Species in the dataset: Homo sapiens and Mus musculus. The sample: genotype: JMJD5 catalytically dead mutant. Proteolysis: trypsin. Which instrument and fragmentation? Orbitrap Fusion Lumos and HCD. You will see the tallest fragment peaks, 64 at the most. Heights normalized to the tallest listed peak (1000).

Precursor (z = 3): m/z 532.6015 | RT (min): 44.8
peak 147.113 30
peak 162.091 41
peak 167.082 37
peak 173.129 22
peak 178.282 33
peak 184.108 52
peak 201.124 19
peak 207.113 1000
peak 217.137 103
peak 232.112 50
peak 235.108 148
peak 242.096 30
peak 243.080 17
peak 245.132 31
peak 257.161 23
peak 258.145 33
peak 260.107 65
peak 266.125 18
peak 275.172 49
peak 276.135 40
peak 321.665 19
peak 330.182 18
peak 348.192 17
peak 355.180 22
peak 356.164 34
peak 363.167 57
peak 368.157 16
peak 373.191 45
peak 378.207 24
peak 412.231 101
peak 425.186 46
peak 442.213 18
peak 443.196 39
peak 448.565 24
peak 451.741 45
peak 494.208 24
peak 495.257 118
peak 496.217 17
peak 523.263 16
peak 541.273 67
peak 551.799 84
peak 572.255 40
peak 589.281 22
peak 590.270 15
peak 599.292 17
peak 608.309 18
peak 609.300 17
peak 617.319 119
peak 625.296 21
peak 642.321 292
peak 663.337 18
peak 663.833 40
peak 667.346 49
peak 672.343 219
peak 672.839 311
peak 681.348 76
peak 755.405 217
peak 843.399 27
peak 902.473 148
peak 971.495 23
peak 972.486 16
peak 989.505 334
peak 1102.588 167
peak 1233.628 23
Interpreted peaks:
147.113,y1 +K
275.172,y2 +Q
412.231,y3 +H
541.273,y4 +E
642.321,y5 +T
321.665,y5 2+
755.405,y6 +L
378.207,y6 2+
902.473,y7 +F
451.741,y7 2+
989.505,y8 +S
495.257,y8 2+
1102.588,y9 +L
551.799,y9 2+
1233.628,y10 +M
617.319,y10 2+
681.348,y11 2+ +Q
235.108,b2 +SF
363.167,b3 +Q
494.208,b4 +M
257.161,y2-H2O
258.145,y2-NH3
523.263,y4-H2O
625.296,y5-NH3
971.495,y8-H2O
972.486,y8-NH3
608.309,y10-H2O 2+
672.343,y11-H2O 2+
672.839,y11-NH3 2+
589.281,b5-H2O
590.270,b5-NH3
207.113,a2
173.129,LS-CO internal
201.124,LS internal
217.137,ML-CO internal
232.112,QM-CO internal
245.132,ML internal
260.107,QM internal
266.125,HQ internal
276.135,FQ internal
330.182,LSF-H2O internal
348.192,LSF internal
368.157,TEH internal
373.191,QML internal
496.217,TEHQ internal
Best candidate: SFQMLSFLTEHQK
Probability correct: 0.99
Close rivals: nothing close
PTMs: none; Formula: C72H110N18O21S; Monoisotopic mass: 1594.7814 Da; Precursor mass error: +0.8 ppm; Intensity explained: 88%; Bonds covered: 11 of 12; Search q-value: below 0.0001; Protein's organism: Homo sapiens; Order not shown by the fragments: S1-F2